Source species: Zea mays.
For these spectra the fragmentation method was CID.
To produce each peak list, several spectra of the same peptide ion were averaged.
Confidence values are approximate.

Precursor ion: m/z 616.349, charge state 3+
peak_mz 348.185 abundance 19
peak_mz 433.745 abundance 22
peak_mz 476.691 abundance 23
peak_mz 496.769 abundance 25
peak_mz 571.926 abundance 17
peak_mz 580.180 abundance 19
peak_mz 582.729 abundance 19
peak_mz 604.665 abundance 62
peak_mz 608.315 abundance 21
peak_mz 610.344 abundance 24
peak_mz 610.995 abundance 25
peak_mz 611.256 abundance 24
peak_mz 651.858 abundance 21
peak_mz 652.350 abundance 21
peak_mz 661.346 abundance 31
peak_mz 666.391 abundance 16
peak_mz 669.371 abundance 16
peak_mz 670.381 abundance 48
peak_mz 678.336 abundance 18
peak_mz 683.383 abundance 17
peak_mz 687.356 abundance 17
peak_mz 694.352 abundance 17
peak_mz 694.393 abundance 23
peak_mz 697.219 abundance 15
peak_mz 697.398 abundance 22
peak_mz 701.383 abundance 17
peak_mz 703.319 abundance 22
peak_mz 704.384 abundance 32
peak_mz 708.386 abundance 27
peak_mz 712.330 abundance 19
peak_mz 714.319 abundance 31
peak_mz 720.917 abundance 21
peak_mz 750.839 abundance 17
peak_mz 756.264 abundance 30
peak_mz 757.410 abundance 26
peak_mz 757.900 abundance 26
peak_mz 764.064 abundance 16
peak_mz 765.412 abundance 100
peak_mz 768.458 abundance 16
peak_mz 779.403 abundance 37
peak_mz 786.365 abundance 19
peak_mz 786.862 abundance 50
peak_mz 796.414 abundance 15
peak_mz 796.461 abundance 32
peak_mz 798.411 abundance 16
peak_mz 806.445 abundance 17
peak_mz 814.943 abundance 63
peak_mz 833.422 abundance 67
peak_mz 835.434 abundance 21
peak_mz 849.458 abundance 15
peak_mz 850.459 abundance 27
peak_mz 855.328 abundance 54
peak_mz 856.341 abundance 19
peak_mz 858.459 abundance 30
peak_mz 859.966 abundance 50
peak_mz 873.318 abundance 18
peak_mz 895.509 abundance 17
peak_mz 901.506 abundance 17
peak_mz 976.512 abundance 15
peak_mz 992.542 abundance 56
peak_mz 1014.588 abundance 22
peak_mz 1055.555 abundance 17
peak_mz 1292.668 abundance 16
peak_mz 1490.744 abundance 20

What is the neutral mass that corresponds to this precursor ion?
1846.025 Da; that is (m/z − 1.00728) times 3.

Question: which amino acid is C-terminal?
Leucine or isoleucine, i.e. L/I.

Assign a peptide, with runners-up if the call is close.
KVTIDFEPFKPINVSL (99%)

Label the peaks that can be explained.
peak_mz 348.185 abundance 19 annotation unknown
peak_mz 433.745 abundance 22 annotation unknown
peak_mz 476.691 abundance 23 annotation unknown
peak_mz 496.769 abundance 25 annotation unknown
peak_mz 571.926 abundance 17 annotation unknown
peak_mz 580.180 abundance 19 annotation unknown
peak_mz 582.729 abundance 19 annotation unknown
peak_mz 604.665 abundance 62 annotation unknown
peak_mz 608.315 abundance 21 annotation unknown
peak_mz 610.344 abundance 24 annotation prec-H2O+++
peak_mz 610.995 abundance 25 annotation unknown
peak_mz 611.256 abundance 24 annotation unknown
peak_mz 651.858 abundance 21 annotation b11++
peak_mz 652.350 abundance 21 annotation b11++ isotope
peak_mz 661.346 abundance 31 annotation unknown
peak_mz 666.391 abundance 16 annotation unknown
peak_mz 669.371 abundance 16 annotation unknown
peak_mz 670.381 abundance 48 annotation unknown
peak_mz 678.336 abundance 18 annotation unknown
peak_mz 683.383 abundance 17 annotation unknown
peak_mz 687.356 abundance 17 annotation b6-NH3+
peak_mz 694.352 abundance 17 annotation y12-H2O++
peak_mz 694.393 abundance 23 annotation unknown
peak_mz 697.219 abundance 15 annotation unknown
peak_mz 697.398 abundance 22 annotation int PFKPIN
peak_mz 701.383 abundance 17 annotation unknown
peak_mz 703.319 abundance 22 annotation unknown
peak_mz 704.384 abundance 32 annotation b6+
peak_mz 708.386 abundance 27 annotation b12++
peak_mz 712.330 abundance 19 annotation unknown
peak_mz 714.319 abundance 31 annotation unknown
peak_mz 720.917 abundance 21 annotation unknown
peak_mz 750.839 abundance 17 annotation unknown
peak_mz 756.264 abundance 30 annotation unknown
peak_mz 757.410 abundance 26 annotation unknown
peak_mz 757.900 abundance 26 annotation unknown
peak_mz 764.064 abundance 16 annotation unknown
peak_mz 765.412 abundance 100 annotation b13++
peak_mz 768.458 abundance 16 annotation unknown
peak_mz 779.403 abundance 37 annotation unknown
peak_mz 786.365 abundance 19 annotation unknown
peak_mz 786.862 abundance 50 annotation unknown
peak_mz 796.414 abundance 15 annotation unknown
peak_mz 796.461 abundance 32 annotation unknown
peak_mz 798.411 abundance 16 annotation unknown
peak_mz 806.445 abundance 17 annotation b14-NH3++
peak_mz 814.943 abundance 63 annotation b14++
peak_mz 833.422 abundance 67 annotation b7+
peak_mz 835.434 abundance 21 annotation unknown
peak_mz 849.458 abundance 15 annotation b15-H2O++
peak_mz 850.459 abundance 27 annotation unknown
peak_mz 855.328 abundance 54 annotation unknown
peak_mz 856.341 abundance 19 annotation unknown
peak_mz 858.459 abundance 30 annotation b15++
peak_mz 859.966 abundance 50 annotation y15++
peak_mz 873.318 abundance 18 annotation unknown
peak_mz 895.509 abundance 17 annotation unknown
peak_mz 901.506 abundance 17 annotation unknown
peak_mz 976.512 abundance 15 annotation unknown
peak_mz 992.542 abundance 56 annotation unknown
peak_mz 1014.588 abundance 22 annotation y9+
peak_mz 1055.555 abundance 17 annotation unknown
peak_mz 1292.668 abundance 16 annotation unknown
peak_mz 1490.744 abundance 20 annotation unknown